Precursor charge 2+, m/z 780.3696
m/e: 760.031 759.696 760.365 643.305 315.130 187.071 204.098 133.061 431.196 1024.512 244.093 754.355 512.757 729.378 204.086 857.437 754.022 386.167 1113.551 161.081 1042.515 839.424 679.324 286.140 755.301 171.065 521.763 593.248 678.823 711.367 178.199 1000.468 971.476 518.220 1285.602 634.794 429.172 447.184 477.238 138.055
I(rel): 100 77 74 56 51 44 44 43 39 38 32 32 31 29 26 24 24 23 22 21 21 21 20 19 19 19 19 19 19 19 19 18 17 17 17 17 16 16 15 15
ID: EGVTDKVQNAAGDAAN, probability 0.99
PTMs: none | Chemical formula: C62H102N20O27 | Calculated mass: 1558.7223 Da | Error: +1.5 ppm | Cleavages seen: 10 of 15 | From protein: Uncharacterized protein (LOC112279818, A9S7Z5) | Residues whose order the peaks leave open: E1-G2, T4-V7, G12-D13
Ion assignments:
  133.061 y1
  204.098 y2
  447.184 y5
  518.220 y6
  187.071 b2
  286.140 b3
  729.378 b7
  857.437 b8
  971.476 b9
  1042.515 b10
  521.763 b10^2
  1113.551 b11
  1285.602 b13
  643.305 b13^2
  678.823 b14^2
  429.172 y5-18
  711.367 b7-18
  839.424 b8-18
  477.238 b9-18^2
  1024.512 b10-18
  512.757 b10-18^2
  634.794 b13-17^2
  244.093 internal AGD
  315.130 internal AAGD
  679.324 b14^2+i

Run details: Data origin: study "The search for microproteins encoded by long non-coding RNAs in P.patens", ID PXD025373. The analysed material came from Physcomitrium patens. Recorded for this sample: material: gametophore; extract: endogenous peptides. The experiment did not involve protease digestion of the sample. Mass spectrometer: Q Exactive HF. Fragmentation method: HCD.